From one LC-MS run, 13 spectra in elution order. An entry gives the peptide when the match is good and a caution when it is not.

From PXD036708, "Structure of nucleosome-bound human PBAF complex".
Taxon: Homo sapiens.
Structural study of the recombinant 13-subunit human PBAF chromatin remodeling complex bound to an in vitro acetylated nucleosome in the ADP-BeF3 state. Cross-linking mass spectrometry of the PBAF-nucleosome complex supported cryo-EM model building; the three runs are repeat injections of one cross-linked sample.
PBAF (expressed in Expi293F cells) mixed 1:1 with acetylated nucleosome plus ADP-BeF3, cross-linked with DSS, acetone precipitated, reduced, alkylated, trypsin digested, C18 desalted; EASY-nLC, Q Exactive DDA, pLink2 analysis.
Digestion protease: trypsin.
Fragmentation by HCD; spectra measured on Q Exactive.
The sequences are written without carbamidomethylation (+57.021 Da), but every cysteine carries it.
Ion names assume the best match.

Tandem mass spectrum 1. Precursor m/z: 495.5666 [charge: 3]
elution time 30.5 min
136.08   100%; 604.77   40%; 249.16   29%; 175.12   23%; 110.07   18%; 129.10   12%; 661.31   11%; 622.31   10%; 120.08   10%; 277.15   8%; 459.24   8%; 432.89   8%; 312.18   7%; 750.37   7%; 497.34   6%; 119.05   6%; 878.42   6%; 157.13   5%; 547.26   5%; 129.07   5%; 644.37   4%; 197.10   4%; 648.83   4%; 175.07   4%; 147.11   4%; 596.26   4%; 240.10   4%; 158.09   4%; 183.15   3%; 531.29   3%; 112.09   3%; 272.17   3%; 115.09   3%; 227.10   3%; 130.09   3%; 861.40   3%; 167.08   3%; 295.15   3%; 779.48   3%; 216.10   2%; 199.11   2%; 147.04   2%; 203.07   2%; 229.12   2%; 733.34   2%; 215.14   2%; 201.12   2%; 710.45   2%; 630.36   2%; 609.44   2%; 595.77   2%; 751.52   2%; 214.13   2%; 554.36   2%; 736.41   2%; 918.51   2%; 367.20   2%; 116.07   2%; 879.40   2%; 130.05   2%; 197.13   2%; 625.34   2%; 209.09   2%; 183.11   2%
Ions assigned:
110.07: immonium H
112.09: immonium R-NH3
120.08: immonium F
136.08: immonium Y
158.09: y1-NH3
175.07: N(+0.98)S-CO internal
175.12: y1
201.12: LN(+0.98)-CO internal
203.07: N(+0.98)S internal
216.10: SQ internal
229.12: LN(+0.98) internal
249.16: a2
277.15: b2
295.15: y2-NH3
312.18: y2
459.24: y3
547.26: y8++
595.77: y9-H2O++
596.26: y9-NH3++
604.77: y9++
622.31: y4
661.31: y10++
733.34: y5-NH3
750.37: y5
861.40: y6-NH3
878.42: y6
First choice: YLN(+0.98)SQQQYFHR (99%)

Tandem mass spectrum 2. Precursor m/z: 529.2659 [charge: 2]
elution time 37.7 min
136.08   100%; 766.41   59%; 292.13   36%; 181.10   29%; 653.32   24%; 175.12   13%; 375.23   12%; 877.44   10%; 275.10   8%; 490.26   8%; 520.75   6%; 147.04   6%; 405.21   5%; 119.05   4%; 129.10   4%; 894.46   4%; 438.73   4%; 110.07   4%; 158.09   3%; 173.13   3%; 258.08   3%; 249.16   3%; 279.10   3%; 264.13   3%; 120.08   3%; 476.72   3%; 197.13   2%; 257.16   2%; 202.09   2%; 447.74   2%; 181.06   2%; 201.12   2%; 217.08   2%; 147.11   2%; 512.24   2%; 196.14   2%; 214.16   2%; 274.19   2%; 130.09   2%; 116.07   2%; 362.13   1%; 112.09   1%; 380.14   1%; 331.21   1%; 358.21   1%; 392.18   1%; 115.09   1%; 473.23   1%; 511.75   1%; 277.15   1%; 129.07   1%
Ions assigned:
112.09: immonium R-NH3
136.08: immonium Y
158.09: y1-NH3
173.13: TV-CO internal
175.12: y1
201.12: TV internal
217.08: DT internal
249.16: LY-CO internal
257.16: y2-NH3
264.13: a2
274.19: y2
275.10: b2-NH3
277.15: LY internal
279.10: YD internal
292.13: b2
358.21: y3-NH3
362.13: YDT-H2O internal
375.23: y3
380.14: YDT internal
392.18: LYD internal
405.21: b3
438.73: y7-H2O++
447.74: y7++
473.23: y4-NH3
490.26: y4
520.75: precursor-NH3++
653.32: y5
766.41: y6
877.44: y7-NH3
894.46: y7
First choice: YQLYDTVR (99%)

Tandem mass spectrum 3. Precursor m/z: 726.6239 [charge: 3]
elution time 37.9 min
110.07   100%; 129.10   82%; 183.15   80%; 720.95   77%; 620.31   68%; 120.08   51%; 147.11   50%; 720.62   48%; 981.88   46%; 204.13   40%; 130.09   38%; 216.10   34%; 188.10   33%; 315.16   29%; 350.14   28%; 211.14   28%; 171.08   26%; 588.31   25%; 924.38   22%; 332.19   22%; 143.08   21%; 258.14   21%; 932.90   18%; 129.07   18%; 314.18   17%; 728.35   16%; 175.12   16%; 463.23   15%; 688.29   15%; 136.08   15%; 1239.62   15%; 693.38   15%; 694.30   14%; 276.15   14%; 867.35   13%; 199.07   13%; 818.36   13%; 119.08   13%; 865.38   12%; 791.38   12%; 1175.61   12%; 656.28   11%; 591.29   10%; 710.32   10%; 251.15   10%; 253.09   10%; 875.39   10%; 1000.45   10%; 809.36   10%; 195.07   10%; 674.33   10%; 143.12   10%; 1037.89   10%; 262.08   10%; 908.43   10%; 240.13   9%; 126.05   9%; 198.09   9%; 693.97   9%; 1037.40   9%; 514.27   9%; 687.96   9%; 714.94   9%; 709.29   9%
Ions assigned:
120.08: immonium F
129.10: y1-H2O
130.09: y1-NH3
147.11: y1
188.10: a2
198.09: b2-H2O
199.07: b2-NH3
216.10: b2
258.14: y2-H2O
276.15: y2
693.97: precursor-H3PO4+++
694.30: precursor-H3PO4+++ isotope
710.32: y12-H3PO4++
720.62: precursor-H2O+++
720.95: precursor-NH3+++
818.36: y14-H3PO4++
867.35: y14++
875.39: y15-H3PO4++
924.38: y15++
932.90: y16-H3PO4++
981.88: y16++
First choice: NTDNSEDS(+79.97)RAEDNFNLEK (45%) or NTDNS(+79.97)EDSRAEDNFNLEK (15%)

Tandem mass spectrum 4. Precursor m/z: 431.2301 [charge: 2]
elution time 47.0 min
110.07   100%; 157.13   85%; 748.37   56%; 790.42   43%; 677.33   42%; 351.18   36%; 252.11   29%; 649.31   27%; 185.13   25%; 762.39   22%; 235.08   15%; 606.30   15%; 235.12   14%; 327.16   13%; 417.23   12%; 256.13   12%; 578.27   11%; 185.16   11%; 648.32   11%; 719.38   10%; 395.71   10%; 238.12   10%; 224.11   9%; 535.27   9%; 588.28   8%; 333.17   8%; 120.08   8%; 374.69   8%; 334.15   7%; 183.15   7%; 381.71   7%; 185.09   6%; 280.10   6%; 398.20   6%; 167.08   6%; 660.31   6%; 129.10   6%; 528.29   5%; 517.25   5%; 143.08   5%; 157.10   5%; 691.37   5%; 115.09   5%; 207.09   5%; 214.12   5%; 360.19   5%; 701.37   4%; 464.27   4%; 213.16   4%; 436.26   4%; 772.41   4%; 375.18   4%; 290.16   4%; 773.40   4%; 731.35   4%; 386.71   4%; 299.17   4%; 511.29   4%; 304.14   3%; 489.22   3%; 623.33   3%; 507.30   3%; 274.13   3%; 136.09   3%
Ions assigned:
115.09: a2
143.08: b2
214.12: b3
360.19: y7++
386.71: y8-H2O++
395.71: y8++
701.37: y7-H2O
719.38: y7
772.41: y8-H2O
773.40: y8-NH3
790.42: y8
First choice: AAAS(-18.01)YALGR (35%)

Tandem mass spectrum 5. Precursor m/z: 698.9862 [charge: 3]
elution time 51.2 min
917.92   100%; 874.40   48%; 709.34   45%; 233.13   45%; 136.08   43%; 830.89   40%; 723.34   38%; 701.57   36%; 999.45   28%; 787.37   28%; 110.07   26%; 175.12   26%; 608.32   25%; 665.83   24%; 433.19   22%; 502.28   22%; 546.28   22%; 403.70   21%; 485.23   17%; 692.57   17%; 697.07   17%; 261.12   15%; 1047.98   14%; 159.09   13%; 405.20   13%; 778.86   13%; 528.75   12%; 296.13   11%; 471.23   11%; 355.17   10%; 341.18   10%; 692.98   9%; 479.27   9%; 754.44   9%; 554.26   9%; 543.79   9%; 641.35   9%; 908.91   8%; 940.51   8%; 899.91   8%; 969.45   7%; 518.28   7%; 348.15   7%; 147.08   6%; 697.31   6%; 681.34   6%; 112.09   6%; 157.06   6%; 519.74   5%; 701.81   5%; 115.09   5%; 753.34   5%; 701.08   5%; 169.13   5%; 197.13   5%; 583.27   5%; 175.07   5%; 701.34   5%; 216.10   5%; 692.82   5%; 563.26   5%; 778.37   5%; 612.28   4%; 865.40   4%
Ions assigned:
112.09: immonium R-NH3
136.08: immonium Y
147.08: SS-CO internal
157.06: SS-H2O internal
159.09: immonium W
169.13: PV-CO internal
175.07: SS internal
175.12: y1
197.13: PV internal
216.10: SQ internal
233.13: a2
261.12: b2
348.15: b3
479.27: y7++
502.28: y4
543.79: y8++
583.27: y14+++
608.32: y9++
612.28: y15+++
641.35: y5-NH3
665.83: y10++
692.98: precursor-H2O+++
723.34: y11++
754.44: y6-NH3
778.37: y12-H2O++
778.86: y12-NH3++
787.37: y12++
830.89: y13++
865.40: y14-H2O++
874.40: y14++
908.91: y15-H2O++
917.92: y15++
940.51: y7-NH3
999.45: y16++
1047.98: precursor++
First choice: PYSSSQDDEEWLRPVMR (99%)

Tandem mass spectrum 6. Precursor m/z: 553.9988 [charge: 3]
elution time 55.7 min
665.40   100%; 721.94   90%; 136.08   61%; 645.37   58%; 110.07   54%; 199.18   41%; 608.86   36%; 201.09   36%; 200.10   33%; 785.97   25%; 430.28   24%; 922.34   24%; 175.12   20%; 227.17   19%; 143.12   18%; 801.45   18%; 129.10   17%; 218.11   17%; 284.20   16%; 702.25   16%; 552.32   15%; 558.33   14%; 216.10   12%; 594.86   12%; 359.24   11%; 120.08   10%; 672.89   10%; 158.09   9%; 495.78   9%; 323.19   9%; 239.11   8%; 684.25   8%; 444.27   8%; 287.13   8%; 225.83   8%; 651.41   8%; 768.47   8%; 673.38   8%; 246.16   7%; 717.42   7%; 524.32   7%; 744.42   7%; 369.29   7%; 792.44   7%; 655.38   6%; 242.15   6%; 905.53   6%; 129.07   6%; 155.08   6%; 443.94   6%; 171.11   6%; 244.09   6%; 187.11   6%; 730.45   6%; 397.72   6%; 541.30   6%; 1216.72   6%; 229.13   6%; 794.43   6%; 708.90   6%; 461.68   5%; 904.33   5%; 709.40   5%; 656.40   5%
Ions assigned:
110.07: immonium H
143.12: LG-CO internal
171.11: LG internal
199.18: a2
200.10: y2-H2O
201.09: y2-NH3
218.11: y2
227.17: b2
239.11: HT internal
242.15: IQ internal
284.20: b3
608.86: b11++
656.40: b12-H2O++
665.40: b12++
708.90: y13-NH3++
717.42: y13++
721.94: b13++
785.97: b14++
1216.72: b11
First choice: LLGIHTQTRPVIIQA (90%)

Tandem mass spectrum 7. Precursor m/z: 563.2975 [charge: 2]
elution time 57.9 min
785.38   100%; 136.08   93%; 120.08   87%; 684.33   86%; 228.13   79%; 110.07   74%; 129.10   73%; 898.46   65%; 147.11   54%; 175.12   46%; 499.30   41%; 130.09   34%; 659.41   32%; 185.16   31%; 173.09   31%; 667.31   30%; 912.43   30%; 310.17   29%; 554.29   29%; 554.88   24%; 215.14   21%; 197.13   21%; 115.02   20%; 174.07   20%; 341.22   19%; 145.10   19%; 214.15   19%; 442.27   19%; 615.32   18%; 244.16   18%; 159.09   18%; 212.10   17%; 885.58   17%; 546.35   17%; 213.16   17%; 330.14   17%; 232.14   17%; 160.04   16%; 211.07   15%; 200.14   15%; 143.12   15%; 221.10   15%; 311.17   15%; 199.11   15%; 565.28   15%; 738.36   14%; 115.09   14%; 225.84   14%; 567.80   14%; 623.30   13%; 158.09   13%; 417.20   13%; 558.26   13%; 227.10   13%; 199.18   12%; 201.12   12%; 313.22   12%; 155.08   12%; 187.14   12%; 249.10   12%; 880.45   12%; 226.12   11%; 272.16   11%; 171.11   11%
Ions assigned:
120.08: immonium F
129.10: y1-H2O
130.09: y1-NH3
136.08: immonium Y
143.12: GI-CO internal
147.11: y1
171.11: GI internal
187.14: LT-CO internal
197.13: LT-H2O internal
200.14: a3
215.14: LT internal
228.13: b3
310.17: y2
313.22: a4
341.22: b4
442.27: b5
554.29: precursor-H2O++
615.32: y5
667.31: y6-NH3
684.33: y6
785.38: y7
880.45: y8-H2O
898.46: y8
First choice: GGILTS(-18.01)TGFYK (80%) or GGILTST(-18.01)GFYK (10%)

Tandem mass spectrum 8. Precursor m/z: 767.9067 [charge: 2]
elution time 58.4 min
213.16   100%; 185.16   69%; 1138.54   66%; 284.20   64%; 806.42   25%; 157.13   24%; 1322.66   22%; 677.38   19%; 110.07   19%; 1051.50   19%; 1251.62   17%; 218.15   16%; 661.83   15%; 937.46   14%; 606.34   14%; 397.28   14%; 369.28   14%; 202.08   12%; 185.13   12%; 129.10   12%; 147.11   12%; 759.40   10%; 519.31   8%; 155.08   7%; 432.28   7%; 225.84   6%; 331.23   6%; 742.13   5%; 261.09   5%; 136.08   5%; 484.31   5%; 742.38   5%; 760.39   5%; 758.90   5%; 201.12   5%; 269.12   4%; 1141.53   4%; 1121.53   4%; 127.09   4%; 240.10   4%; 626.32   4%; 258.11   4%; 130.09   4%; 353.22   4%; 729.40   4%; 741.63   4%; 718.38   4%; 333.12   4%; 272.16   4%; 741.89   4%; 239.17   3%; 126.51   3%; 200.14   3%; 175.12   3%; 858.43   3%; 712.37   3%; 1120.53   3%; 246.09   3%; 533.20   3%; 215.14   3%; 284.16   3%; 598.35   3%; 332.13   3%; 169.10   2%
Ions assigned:
129.10: y1-H2O
130.09: y1-NH3
147.11: y1
185.16: a2
200.14: y2-H2O
201.12: y2-NH3
202.08: SN internal
213.16: b2
215.14: TL internal
218.15: y2
246.09: NM internal
261.09: ME internal
272.16: AIS internal
284.20: b3
331.23: y3
332.13: MEA internal
333.12: SNM internal
369.28: a4
397.28: b4
432.28: y4
484.31: b5
519.31: y5
598.35: b6
606.34: y6
626.32: y12++
661.83: y13++
677.38: y7
712.37: b7-NH3
718.38: y14++
729.40: b7
758.90: precursor-H2O++
759.40: precursor-NH3++
806.42: y8
858.43: b8
937.46: y9
1051.50: y10
1120.53: y11-H2O
1121.53: y11-H2O isotope
1138.54: y11
1251.62: y12
1322.66: y13
First choice: VLAISNMEASSTLAK (99%)

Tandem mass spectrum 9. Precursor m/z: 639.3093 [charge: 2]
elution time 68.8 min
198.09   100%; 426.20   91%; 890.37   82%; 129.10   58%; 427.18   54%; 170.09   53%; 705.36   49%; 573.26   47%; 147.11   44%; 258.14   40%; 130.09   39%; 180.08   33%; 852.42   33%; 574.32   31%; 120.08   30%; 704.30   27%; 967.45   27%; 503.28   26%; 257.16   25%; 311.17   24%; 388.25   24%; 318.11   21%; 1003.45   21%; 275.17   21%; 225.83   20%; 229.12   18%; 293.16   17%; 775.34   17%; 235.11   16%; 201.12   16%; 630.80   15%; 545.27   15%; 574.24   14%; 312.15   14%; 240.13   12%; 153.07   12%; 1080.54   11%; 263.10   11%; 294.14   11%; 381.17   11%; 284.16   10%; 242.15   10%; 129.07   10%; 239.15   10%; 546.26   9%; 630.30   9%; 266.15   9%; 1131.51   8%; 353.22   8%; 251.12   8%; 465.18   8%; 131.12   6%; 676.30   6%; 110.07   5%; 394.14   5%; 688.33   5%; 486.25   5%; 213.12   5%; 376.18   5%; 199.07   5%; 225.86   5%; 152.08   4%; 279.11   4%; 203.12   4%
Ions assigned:
120.08: immonium F
129.10: y1-H2O
130.09: y1-NH3
147.11: y1
170.09: a2
180.08: b2-H2O
198.09: b2
201.12: ID-CO internal
229.12: ID internal
235.11: DF-CO internal
242.15: LQ internal
251.12: FM-CO internal
257.16: y2-H2O
258.14: y2-NH3
263.10: DF internal
275.17: y2
279.11: FM internal
293.16: b3-H2O
294.14: b3-NH3
311.17: b3
318.11: MAD internal
376.18: IDF internal
388.25: y3
394.14: DFM internal
426.20: b4
465.18: DFMA internal
486.25: y4-NH3
503.28: y4
545.27: a5
573.26: b5
574.32: y5
630.30: precursor-H2O++
630.80: precursor-NH3++
676.30: a6
688.33: y6-NH3
704.30: b6
705.36: y6
775.34: b7
852.42: y7
890.37: b8
967.45: y8
1003.45: b9
1080.54: y9
1131.51: b10
First choice: QS(-18.01)IDFMADLQK (90%)

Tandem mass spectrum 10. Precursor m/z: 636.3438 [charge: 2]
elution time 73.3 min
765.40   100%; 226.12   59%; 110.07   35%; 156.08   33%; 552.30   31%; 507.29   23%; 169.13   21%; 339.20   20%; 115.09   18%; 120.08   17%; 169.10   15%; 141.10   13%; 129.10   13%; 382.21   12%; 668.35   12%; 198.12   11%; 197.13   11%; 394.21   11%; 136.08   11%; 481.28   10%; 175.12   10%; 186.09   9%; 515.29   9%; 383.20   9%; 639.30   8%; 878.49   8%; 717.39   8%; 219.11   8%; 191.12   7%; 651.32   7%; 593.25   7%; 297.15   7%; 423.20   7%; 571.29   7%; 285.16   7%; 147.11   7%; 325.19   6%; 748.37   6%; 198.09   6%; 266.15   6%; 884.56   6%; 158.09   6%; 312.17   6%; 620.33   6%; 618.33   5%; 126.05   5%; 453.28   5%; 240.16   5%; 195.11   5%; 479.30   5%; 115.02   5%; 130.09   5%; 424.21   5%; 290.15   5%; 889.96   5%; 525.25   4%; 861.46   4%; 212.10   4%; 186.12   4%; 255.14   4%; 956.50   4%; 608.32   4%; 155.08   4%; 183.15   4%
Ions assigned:
141.10: a2
158.09: y1-NH3
169.10: b2
175.12: y1
266.15: b3
297.15: APQ internal
339.20: PQI internal
383.20: y7++
394.21: b4
423.20: PPNN internal
479.30: a5
507.29: b5
552.30: y10++
571.29: y5
651.32: y6-NH3
668.35: y6
748.37: y7-NH3
765.40: y7
861.46: y8-NH3
878.49: y8
First choice: PAPQIPPPNNAR (99%)

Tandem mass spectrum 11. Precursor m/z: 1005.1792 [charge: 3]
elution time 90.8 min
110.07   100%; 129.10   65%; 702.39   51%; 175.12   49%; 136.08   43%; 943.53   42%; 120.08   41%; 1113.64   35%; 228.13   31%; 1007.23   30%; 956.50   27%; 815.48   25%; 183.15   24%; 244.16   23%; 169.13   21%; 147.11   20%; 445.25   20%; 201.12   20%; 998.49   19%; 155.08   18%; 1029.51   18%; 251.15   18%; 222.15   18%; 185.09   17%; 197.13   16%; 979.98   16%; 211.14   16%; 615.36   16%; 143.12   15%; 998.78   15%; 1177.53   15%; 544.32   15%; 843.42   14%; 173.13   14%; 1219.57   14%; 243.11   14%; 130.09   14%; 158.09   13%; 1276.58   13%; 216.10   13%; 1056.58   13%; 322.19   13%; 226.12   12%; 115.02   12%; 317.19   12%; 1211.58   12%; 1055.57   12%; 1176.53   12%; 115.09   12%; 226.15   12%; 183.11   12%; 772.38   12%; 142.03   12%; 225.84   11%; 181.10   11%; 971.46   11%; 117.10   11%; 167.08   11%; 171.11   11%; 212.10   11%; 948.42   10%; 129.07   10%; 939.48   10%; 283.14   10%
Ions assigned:
158.09: y1-NH3
175.12: y1
228.13: b2
317.19: y3
445.25: y4
544.32: y5
615.36: y6
702.39: y7
772.38: b7
815.48: y8
843.42: b8
939.48: b9-NH3
943.53: y9
956.50: b9
1055.57: b10
1056.58: b10 isotope
1113.64: y11
First choice: VQNTSLEAIVQNASSDNQGIQLSAVQAAR selected as M+1 (70%) or VQNTSLEAIVQN(+0.98)ASSDNQGIQLSAVQAAR (10%) or VQNTSLEAIVQNASSDN(+0.98)QGIQLSAVQAAR (5%)

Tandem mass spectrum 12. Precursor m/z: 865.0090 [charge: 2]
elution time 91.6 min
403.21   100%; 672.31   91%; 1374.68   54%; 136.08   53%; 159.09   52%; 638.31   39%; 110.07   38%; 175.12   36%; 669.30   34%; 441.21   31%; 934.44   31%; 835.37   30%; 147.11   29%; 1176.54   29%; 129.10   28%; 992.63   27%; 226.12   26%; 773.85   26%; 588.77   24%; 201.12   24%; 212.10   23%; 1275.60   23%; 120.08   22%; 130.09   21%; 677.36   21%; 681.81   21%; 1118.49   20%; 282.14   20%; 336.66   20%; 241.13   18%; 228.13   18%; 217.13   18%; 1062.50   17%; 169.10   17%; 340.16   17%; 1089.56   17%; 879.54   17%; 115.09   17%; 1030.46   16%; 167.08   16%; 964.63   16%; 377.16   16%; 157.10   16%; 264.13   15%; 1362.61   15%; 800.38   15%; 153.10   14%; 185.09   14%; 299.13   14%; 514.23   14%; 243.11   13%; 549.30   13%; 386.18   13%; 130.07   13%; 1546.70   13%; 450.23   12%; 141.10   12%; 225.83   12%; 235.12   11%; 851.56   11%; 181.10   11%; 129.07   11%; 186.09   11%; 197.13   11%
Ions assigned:
129.10: y1-H2O
130.09: y1-NH3
136.08: immonium Y
147.11: y1
159.09: immonium W
241.13: b2-NH3
879.54: b8
964.63: a9
992.63: b9
First choice: TRPVIIQALWQYIK (35%)

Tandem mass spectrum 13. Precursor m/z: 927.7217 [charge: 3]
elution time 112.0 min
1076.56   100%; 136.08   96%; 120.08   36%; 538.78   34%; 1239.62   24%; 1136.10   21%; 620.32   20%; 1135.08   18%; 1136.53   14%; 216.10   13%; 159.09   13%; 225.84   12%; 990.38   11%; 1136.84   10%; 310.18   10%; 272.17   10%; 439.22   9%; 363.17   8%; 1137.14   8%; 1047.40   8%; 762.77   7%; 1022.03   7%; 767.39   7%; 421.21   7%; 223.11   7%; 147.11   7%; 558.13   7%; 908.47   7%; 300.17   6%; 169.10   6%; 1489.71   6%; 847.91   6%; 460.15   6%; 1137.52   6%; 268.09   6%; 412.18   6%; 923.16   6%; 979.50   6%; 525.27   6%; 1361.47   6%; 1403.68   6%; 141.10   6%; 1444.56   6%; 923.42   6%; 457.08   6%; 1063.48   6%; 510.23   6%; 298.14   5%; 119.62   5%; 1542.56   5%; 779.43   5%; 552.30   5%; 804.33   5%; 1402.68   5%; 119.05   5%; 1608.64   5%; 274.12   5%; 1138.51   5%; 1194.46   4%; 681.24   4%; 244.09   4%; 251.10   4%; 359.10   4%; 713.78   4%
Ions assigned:
120.08: immonium F
136.08: immonium Y
141.10: PA-CO internal
147.11: y1
169.10: PA internal
216.10: SQ internal
223.11: SY-CO internal
244.09: QD internal
251.10: SY internal
298.14: PAE internal
310.18: y2
359.10: b3-H3PO4
412.18: PAEN internal
421.21: y3-H2O
439.22: y3
457.08: b3
460.15: b4-H3PO4
525.27: PAENL internal
538.78: y9++
552.30: y4
558.13: b4
620.32: y10++
779.43: y6
908.47: y7
979.50: y8
990.38: b9-H3PO4
1047.40: b10-H3PO4
1076.56: y9
1194.46: b11-H3PO4
1239.62: y10
1361.47: b12-H2O
1402.68: y11
1403.68: y11 isotope
1444.56: b13-H3PO4
1489.71: y12
1542.56: b13
First choice: S(+79.97)CETSSQDLGFSYYPAENLIEYK (95%)